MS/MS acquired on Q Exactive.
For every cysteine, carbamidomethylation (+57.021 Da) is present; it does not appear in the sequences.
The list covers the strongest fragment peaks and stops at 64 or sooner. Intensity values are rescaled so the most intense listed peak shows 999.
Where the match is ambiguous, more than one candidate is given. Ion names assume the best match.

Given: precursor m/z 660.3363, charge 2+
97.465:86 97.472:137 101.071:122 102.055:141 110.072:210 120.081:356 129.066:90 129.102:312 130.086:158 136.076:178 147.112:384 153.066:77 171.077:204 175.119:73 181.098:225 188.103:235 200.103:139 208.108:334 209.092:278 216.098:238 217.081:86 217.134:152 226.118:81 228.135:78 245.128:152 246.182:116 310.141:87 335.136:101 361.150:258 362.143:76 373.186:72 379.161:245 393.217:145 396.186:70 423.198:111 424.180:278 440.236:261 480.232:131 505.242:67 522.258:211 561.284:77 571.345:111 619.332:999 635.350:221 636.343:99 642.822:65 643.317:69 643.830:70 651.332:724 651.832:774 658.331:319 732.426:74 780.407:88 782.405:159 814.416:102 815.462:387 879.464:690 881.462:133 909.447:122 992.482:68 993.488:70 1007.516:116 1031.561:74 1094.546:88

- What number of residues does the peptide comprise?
  11 residues.

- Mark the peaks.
  101.071	a1
102.055	immonium E
120.081	immonium F
129.102	y1-H2O
130.086	y1-NH3
147.112	y1
188.103	int TN-CO
208.108	b2-H2O
209.092	b2-NH3
216.098	int TN
217.134	int PF-CO
226.118	b2
245.128	int PF
246.182	y2
310.141	b3-NH3
393.217	y3
423.198	b4-H2O
424.180	b4-NH3
440.236	y7++
522.258	y4
571.345	y5-CH4SO
635.350	y5
636.343	y5 13C
651.332	p-H2O++
651.832	p-H2O++ 13C
780.407	b7-H2O
782.405	y6
815.462	y7-CH4SO
879.464	y7
909.447	b8-H2O
1094.546	y9

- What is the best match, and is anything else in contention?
  #1 QPTNPFLEM(ox)VK [high]

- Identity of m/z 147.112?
  mz=147.112; ion=y1; description=the last residue (K), charge 1+

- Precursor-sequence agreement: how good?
  Theoretical m/z = 660.3368, thus error = -0.8 ppm.

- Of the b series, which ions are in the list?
  b2.